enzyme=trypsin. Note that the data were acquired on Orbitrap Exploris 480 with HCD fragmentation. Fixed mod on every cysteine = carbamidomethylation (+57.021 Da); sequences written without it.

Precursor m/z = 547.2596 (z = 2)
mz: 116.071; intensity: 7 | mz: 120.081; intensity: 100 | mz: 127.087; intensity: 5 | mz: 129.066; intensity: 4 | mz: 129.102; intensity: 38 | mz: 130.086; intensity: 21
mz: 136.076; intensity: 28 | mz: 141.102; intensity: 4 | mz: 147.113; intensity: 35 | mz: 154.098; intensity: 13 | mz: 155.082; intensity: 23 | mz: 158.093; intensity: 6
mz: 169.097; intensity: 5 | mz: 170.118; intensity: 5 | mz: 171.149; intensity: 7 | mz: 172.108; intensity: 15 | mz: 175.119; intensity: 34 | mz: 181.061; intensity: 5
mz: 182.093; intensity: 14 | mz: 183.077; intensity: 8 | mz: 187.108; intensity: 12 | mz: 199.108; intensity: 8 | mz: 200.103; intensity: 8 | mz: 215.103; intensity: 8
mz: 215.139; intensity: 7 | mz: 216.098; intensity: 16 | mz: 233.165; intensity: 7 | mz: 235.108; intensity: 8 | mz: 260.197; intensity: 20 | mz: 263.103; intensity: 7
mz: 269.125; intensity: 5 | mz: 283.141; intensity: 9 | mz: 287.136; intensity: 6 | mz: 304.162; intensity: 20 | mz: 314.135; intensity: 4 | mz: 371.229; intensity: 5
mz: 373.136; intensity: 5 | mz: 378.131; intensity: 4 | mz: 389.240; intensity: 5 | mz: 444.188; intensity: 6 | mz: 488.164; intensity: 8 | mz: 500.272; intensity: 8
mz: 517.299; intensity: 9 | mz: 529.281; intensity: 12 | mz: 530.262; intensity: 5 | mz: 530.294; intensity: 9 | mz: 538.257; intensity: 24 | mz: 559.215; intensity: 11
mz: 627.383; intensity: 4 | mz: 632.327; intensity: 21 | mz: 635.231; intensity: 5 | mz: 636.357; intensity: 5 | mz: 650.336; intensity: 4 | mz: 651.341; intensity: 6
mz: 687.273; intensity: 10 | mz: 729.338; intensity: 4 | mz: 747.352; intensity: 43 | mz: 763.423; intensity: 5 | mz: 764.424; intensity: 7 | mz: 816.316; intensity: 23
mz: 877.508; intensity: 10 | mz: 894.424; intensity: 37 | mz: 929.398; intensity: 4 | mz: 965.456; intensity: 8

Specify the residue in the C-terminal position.
The residue is lysine (K).

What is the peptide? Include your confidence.
QAFDDQELK (near certain)

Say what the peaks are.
{"imm F": 120.081, "y1-H2O": 129.102, "y1-NH3": 130.086, "y1": 147.113, "a2": 172.108, "b2-H2O": 182.093, "b2-NH3": 183.077, "b2": 200.103, "internal-FD-CO": 235.108, "y2": 260.197, "internal-FD": 263.103, "y3-H2O": 371.229, "internal-DQE": 373.136, "internal-FDD": 378.131, "y3": 389.240, "b4-H2O": 444.188, "internal-DDQE": 488.164, "y4-NH3": 500.272, "y4": 517.299, "prec-H2O^2+": 538.257, "b5-H2O": 559.215, "y5": 632.327, "b6-H2O": 687.273, "y6-H2O": 729.338, "y6": 747.352, "b7-H2O": 816.316, "y7": 894.424, "b8-H2O": 929.398, "y8": 965.456}

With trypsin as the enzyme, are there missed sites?
Zero missed sites.

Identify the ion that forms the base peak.
At m/z 120.081 the ion is imm F, which denotes the immonium ion of phenylalanine.

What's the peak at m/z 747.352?
m/z 747.352 is identified as y6, representing the last 6 residues (DDQELK), charge 1+.

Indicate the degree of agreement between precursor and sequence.
Against the calculated m/z of 547.2617, the error is -3.8 ppm.